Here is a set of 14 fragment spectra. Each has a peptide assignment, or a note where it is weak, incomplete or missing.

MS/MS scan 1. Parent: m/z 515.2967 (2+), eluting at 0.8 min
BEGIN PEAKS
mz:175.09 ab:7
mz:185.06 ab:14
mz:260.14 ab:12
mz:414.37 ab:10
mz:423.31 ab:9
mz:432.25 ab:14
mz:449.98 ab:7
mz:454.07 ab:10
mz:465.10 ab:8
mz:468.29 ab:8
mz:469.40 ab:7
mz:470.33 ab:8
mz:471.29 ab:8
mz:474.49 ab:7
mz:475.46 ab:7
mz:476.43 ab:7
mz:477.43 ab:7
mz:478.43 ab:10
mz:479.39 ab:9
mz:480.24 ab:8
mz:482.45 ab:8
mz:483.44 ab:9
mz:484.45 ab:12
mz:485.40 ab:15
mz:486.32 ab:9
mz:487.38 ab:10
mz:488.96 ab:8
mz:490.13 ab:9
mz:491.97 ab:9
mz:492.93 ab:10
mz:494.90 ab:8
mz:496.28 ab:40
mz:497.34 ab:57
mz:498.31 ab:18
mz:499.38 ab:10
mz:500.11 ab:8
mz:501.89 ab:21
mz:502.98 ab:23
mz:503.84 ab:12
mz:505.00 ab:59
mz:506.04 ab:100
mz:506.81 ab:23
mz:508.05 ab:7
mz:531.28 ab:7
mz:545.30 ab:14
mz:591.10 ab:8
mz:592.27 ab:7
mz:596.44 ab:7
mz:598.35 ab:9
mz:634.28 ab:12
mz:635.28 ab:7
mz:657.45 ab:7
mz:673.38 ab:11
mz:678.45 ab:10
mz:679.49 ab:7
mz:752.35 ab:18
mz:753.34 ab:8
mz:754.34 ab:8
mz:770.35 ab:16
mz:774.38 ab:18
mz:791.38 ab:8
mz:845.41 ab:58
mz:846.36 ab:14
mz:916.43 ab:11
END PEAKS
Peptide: unknown

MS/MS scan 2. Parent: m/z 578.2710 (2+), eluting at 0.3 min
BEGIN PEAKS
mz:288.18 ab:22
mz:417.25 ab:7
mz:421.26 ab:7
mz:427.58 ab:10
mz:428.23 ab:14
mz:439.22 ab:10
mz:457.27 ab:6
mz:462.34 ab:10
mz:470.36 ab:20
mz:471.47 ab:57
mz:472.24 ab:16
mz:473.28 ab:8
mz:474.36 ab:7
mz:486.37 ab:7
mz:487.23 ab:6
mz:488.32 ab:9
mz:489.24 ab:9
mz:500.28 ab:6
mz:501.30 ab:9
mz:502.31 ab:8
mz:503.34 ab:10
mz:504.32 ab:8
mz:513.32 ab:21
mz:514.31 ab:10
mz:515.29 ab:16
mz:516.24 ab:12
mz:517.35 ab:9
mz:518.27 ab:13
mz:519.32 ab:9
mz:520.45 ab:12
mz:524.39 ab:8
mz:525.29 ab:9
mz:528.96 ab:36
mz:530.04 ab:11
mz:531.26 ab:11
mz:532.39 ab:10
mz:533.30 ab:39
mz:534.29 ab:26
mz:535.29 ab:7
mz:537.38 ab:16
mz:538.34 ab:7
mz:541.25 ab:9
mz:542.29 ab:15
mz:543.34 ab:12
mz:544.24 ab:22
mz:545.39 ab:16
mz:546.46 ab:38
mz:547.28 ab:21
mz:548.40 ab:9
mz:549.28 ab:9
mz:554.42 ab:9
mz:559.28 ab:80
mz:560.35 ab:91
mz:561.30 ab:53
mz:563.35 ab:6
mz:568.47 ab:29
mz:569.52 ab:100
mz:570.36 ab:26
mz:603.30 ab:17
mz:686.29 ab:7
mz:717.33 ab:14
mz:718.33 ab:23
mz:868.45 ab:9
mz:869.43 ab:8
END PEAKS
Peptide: VDSHNGEELR (0.99)
Peaks accounted for: {"288.18": "y2", "417.25": "y3", "421.26": "b4-H2O", "439.22": "b4", "471.47": "y8++", "528.96": "y9++", "546.46": "y4", "569.52": "prec-H2O++", "603.30": "y5", "717.33": "y6", "868.45": "b8"}

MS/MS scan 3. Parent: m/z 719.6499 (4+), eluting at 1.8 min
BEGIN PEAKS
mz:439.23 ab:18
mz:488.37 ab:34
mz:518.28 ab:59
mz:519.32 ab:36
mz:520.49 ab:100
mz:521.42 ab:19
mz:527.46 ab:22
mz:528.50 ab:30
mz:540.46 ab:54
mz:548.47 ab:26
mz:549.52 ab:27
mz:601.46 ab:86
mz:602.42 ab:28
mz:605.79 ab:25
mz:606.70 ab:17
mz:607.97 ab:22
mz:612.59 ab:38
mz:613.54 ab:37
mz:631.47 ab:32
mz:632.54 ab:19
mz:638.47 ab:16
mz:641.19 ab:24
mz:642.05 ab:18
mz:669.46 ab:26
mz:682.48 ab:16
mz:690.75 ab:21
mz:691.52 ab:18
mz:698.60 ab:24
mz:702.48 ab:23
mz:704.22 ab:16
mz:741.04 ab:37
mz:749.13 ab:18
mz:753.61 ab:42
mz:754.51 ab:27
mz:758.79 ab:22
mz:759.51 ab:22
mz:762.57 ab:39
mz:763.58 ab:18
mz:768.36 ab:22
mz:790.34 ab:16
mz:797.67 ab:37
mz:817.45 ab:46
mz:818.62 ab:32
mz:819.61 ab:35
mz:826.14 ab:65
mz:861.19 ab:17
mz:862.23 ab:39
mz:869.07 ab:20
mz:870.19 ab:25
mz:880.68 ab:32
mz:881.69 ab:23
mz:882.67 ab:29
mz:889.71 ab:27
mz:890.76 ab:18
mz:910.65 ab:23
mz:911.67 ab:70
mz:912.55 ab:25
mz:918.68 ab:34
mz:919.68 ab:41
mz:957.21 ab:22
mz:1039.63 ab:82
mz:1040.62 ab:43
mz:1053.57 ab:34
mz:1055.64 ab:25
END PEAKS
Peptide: KAAATAALVGGIISSALGILGSFAAM[Oxidation]NNAAK (0.25); anything else (0.75)
Peaks accounted for: {"549.52": "y11++", "698.60": "b8", "797.67": "b9", "870.19": "y18++", "911.67": "b11", "912.55": "b11 M+1", "918.68": "b21++"}

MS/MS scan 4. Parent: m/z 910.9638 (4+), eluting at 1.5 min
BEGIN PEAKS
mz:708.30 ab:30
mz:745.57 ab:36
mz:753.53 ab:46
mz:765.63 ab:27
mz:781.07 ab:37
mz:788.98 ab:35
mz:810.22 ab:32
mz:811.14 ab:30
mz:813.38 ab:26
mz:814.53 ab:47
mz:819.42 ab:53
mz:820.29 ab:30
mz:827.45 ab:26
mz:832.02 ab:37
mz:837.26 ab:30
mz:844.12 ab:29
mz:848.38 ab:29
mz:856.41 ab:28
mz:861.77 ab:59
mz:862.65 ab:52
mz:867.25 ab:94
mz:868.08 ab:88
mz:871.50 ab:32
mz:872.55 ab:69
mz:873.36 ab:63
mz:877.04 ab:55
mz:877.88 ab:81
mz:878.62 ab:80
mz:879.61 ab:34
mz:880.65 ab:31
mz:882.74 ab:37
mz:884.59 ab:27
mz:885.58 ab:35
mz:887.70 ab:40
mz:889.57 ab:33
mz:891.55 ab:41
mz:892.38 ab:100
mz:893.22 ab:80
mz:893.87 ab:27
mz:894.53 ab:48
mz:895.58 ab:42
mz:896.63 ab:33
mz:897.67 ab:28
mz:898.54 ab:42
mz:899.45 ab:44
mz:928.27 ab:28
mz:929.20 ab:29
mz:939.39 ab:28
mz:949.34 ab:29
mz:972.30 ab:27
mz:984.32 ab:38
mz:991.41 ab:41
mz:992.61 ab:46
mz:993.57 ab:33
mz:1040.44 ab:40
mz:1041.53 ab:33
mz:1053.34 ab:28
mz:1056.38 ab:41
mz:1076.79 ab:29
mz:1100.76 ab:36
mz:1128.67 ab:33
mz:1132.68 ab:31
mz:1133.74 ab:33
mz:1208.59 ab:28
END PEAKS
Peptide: no peptide assigned

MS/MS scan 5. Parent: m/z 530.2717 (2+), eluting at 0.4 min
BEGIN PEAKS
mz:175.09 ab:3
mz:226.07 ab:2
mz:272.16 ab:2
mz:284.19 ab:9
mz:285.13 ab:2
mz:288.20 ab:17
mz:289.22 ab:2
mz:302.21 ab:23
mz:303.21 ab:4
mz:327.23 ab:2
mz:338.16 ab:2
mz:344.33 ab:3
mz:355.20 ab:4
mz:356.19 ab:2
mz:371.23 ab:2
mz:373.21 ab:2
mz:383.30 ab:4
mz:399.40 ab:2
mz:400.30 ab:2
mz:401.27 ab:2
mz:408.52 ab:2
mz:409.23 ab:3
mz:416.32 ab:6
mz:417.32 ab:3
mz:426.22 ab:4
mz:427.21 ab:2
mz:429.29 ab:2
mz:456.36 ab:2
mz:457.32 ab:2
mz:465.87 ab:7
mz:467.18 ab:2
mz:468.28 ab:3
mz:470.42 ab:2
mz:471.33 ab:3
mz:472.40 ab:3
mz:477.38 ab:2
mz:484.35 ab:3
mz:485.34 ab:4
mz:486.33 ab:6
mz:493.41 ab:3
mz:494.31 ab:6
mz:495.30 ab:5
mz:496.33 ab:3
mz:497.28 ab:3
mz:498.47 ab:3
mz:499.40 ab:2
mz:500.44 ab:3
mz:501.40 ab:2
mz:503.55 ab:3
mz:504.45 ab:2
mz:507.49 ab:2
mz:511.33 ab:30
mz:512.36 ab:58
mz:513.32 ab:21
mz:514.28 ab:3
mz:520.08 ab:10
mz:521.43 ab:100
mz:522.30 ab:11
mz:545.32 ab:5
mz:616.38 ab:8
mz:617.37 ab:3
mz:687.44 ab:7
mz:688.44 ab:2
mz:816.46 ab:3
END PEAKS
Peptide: ENEAAELKR (0.99)
Peaks accounted for: {"175.09": "y1", "226.07": "b2-H2O", "303.21": "y2", "355.20": "b3-H2O", "416.32": "y3", "426.22": "b4-H2O", "497.28": "b5-H2O", "521.43": "prec-H2O++", "545.32": "y4", "616.38": "y5", "617.37": "y5 M+1", "687.44": "y6", "688.44": "y6 M+1", "816.46": "y7"}

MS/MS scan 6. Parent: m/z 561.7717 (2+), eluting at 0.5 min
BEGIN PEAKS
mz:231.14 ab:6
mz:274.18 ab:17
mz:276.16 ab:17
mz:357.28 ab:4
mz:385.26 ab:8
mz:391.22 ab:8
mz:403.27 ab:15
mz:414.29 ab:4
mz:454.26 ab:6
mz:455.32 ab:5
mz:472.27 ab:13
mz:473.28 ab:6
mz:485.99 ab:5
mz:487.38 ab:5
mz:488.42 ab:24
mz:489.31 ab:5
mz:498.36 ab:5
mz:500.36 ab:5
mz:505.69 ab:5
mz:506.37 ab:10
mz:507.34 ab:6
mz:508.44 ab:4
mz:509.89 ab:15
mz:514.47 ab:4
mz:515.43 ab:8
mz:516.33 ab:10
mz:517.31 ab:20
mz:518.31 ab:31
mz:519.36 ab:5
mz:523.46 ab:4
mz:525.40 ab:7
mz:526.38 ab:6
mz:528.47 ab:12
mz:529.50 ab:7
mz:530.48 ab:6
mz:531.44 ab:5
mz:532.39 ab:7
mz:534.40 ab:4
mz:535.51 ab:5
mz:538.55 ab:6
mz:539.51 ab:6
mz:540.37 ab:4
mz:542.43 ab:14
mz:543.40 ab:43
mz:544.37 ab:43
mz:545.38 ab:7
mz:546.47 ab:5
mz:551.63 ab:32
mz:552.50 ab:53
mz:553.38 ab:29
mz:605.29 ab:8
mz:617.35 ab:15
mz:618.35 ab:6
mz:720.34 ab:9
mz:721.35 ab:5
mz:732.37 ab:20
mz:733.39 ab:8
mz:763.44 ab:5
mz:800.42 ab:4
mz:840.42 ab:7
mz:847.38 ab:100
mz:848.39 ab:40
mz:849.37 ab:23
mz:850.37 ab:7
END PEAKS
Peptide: M[Oxidation]KYFFNTR (0.35); anything else (0.65)
Peaks accounted for: {"276.16": "b2 or y2", "488.42": "y7++", "552.50": "prec-H2O++", "847.38": "y6", "848.39": "y6 M+1"}

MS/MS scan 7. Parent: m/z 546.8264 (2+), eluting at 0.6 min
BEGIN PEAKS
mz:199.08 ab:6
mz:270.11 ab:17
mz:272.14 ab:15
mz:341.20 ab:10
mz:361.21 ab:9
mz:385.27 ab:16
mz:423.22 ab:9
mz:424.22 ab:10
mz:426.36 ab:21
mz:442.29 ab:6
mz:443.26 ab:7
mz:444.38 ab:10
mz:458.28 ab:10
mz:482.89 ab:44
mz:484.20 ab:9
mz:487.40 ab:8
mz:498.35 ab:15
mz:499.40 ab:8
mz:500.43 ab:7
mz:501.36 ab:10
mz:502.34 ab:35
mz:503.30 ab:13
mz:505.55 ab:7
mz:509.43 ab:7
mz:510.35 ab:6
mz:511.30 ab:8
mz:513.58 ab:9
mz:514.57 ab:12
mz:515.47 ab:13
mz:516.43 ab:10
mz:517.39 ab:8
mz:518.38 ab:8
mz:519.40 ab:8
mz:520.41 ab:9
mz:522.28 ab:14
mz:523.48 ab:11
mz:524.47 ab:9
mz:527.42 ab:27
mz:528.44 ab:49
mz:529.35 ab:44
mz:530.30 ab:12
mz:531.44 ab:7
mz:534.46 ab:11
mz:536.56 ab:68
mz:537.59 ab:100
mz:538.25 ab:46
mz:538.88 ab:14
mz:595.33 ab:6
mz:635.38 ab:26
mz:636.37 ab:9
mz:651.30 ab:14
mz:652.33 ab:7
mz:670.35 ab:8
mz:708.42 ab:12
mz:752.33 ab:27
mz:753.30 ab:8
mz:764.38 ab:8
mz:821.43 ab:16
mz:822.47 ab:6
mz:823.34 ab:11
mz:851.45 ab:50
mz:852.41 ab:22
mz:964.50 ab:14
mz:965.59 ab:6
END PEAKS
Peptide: KISEHLLPR (0.65); KLSEHLLPR (0.30)
Peaks accounted for, taking the likeliest candidate: {"272.14": "y2", "385.27": "y3", "426.36": "y7++", "458.28": "b4", "482.89": "y8++", "498.35": "y4", "537.59": "prec-H2O++", "595.33": "b5", "635.38": "y5", "636.37": "y5 M+1", "708.42": "b6", "764.38": "y6", "821.43": "b7", "822.47": "b7 M+1", "851.45": "y7", "852.41": "y7 M+1", "964.50": "y8", "965.59": "y8 M+1"}

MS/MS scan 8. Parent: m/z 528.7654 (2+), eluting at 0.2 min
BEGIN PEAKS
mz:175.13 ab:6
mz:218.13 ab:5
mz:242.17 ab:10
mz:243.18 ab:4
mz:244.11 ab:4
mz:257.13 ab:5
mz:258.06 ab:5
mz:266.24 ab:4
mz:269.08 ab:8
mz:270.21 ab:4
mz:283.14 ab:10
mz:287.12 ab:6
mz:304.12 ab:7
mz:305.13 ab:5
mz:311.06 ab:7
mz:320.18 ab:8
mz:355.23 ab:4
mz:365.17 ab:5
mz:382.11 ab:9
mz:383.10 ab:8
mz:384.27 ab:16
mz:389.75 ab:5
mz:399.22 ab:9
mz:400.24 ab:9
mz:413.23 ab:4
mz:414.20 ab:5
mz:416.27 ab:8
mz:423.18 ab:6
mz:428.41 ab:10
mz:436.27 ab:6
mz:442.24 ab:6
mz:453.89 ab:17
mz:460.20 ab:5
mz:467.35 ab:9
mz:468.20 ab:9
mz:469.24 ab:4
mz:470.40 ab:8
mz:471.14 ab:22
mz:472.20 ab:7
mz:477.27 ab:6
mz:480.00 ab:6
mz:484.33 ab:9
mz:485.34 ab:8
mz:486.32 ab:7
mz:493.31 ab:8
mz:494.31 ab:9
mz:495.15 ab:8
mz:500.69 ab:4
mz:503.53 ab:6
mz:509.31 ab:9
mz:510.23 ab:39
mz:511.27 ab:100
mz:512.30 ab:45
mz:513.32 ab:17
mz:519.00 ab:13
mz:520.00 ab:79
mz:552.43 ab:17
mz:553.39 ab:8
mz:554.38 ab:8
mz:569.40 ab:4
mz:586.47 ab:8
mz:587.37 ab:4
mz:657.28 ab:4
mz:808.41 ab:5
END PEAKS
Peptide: no reliable match

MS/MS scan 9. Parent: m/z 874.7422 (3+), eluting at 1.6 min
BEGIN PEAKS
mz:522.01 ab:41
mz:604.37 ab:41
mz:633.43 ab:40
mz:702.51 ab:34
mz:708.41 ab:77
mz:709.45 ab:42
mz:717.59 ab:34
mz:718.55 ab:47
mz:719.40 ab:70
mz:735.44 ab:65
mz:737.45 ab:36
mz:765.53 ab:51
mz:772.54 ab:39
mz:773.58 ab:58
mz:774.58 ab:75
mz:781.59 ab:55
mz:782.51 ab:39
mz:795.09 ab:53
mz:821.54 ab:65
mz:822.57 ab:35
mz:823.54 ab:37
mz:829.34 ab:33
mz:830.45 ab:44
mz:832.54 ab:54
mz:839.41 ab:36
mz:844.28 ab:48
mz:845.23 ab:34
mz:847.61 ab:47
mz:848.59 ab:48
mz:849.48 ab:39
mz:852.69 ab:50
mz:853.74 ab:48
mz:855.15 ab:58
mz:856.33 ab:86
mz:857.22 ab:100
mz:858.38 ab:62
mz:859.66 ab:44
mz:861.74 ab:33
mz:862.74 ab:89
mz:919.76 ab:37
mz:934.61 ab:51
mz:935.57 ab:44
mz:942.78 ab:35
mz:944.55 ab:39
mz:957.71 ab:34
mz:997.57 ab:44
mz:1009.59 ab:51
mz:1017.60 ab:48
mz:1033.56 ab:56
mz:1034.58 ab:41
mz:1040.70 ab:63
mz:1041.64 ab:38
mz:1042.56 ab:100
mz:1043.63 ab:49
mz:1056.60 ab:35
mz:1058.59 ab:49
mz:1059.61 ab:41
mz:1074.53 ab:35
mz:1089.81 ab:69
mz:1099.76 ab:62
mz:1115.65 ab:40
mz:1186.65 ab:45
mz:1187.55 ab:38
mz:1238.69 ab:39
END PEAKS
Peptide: unknown

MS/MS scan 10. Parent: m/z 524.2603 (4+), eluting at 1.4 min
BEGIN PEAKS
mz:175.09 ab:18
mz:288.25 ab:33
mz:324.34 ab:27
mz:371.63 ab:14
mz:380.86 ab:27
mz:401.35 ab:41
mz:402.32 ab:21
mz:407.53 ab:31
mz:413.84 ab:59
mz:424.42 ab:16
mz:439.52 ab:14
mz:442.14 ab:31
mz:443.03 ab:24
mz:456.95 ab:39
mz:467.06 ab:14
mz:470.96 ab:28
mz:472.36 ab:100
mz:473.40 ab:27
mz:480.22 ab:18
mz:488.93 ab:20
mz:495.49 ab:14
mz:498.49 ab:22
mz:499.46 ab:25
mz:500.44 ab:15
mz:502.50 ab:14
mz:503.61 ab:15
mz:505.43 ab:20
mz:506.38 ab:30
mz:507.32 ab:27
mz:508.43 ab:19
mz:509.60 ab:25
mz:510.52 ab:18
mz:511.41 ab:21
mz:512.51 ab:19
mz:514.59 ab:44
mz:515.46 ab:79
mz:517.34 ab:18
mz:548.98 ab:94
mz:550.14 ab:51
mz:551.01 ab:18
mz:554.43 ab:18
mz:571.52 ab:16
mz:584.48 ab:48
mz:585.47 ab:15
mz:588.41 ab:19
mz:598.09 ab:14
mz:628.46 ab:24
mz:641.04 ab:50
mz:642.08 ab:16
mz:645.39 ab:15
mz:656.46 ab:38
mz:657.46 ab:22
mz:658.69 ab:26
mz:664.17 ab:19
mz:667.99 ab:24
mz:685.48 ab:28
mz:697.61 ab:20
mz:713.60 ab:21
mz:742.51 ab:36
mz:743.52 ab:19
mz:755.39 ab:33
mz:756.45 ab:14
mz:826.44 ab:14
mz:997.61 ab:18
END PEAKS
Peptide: unidentified

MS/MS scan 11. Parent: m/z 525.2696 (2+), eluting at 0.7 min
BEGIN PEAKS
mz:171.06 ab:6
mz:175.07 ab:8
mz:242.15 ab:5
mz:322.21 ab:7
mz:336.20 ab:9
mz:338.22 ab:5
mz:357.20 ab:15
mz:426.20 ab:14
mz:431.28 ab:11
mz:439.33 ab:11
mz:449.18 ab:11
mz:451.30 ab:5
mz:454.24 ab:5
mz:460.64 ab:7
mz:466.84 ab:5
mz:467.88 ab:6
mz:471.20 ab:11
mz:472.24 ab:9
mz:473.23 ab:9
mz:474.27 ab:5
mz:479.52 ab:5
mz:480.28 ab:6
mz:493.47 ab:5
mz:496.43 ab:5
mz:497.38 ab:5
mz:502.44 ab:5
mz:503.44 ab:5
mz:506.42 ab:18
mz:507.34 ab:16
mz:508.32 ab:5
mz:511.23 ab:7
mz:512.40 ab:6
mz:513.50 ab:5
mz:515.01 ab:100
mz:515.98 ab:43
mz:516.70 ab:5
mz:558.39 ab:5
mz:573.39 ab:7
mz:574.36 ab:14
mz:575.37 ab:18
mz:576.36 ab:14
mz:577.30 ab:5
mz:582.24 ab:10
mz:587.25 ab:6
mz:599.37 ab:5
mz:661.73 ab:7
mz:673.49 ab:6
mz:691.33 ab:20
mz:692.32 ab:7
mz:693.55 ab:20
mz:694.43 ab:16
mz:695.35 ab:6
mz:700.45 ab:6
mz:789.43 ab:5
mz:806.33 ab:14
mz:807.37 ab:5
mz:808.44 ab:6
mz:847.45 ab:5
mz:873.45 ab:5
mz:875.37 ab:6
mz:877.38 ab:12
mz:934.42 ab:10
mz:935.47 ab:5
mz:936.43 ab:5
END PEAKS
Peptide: unknown

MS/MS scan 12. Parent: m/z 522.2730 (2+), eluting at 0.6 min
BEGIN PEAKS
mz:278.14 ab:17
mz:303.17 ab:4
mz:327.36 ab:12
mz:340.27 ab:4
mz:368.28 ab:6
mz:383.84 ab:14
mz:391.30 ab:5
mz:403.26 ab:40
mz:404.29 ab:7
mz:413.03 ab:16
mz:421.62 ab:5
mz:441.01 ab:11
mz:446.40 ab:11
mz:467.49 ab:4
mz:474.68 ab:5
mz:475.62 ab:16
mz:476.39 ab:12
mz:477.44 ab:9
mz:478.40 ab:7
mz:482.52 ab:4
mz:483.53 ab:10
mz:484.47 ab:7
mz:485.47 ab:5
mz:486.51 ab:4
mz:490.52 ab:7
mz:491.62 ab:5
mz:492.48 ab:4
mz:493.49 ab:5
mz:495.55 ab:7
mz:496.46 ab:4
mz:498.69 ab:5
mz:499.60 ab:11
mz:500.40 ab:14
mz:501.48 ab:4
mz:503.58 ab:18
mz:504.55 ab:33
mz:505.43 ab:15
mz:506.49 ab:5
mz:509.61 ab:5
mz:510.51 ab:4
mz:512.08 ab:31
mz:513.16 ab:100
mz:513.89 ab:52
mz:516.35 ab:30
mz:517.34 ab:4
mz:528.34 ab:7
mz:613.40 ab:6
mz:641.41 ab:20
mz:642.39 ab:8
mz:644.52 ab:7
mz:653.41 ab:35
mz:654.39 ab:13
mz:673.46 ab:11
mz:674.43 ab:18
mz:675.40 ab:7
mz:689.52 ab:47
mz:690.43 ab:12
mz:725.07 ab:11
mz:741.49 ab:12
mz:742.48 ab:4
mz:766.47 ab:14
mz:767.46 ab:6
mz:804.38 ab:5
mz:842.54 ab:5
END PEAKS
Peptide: YNLHLGGNR (0.60); anything else (0.40)
Peaks accounted for: {"278.14": "b2", "327.36": "y6++", "383.84": "y7++", "391.30": "b3", "403.26": "y4", "404.29": "y4 M+1", "441.01": "y8++", "513.16": "prec-H2O++", "516.35": "y5", "517.34": "y5 M+1", "528.34": "b4", "613.40": "a5", "641.41": "b5", "642.39": "b5 M+1", "653.41": "y6", "654.39": "y6 M+1", "766.47": "y7", "767.46": "y7 M+1"}

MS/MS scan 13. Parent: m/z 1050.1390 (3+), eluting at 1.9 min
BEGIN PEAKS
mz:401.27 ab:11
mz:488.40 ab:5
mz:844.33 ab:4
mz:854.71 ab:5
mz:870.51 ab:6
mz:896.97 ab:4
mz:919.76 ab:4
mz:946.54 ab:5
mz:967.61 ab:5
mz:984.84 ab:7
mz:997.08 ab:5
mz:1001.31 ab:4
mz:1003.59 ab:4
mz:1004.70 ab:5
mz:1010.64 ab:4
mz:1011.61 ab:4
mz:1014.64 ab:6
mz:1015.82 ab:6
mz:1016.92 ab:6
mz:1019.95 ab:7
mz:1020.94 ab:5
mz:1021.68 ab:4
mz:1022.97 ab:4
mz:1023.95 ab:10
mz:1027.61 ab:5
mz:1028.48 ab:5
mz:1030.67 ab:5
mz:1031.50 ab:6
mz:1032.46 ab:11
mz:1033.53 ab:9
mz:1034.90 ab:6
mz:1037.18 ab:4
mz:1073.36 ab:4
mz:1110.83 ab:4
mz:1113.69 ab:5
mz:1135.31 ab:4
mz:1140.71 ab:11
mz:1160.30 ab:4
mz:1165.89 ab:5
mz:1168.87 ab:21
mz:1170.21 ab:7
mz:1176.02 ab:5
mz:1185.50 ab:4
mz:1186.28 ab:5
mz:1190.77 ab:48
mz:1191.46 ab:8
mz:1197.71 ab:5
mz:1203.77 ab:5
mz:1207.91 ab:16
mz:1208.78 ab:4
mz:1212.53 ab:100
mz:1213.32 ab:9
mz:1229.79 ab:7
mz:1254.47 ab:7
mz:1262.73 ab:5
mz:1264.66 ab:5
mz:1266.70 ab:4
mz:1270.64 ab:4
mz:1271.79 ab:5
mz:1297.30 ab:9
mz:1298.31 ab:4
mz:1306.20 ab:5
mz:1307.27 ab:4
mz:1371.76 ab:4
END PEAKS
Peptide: no peptide assigned

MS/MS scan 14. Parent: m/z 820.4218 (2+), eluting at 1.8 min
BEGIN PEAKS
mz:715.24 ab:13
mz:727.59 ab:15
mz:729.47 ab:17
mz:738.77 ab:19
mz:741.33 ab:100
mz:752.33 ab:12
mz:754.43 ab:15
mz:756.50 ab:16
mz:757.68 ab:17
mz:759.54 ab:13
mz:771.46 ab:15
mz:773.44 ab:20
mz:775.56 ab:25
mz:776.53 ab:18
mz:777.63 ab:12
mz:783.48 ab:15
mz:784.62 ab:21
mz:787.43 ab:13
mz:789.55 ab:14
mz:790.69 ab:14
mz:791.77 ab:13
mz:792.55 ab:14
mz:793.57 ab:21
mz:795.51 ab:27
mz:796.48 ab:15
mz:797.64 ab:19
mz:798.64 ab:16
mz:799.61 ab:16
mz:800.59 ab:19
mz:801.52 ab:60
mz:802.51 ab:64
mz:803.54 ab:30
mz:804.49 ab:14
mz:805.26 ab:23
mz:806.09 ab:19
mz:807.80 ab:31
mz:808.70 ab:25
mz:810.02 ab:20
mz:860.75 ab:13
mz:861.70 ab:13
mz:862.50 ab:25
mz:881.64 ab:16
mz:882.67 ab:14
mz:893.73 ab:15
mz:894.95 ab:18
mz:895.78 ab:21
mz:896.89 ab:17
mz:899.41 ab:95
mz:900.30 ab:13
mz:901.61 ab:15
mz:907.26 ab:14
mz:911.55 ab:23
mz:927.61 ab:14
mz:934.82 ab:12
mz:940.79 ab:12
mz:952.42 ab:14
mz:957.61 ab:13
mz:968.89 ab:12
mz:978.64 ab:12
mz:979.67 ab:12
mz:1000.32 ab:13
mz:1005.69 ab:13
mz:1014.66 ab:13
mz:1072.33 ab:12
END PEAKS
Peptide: no confident match

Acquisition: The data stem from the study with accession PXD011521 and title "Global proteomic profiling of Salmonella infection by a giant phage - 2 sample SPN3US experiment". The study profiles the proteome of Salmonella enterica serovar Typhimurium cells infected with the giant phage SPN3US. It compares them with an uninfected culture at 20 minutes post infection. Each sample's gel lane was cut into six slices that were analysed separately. For digestion, trypsin was used. Which instrument? LTQ Orbitrap Velos. Expect fragment mass errors of up to 0.5 m/z.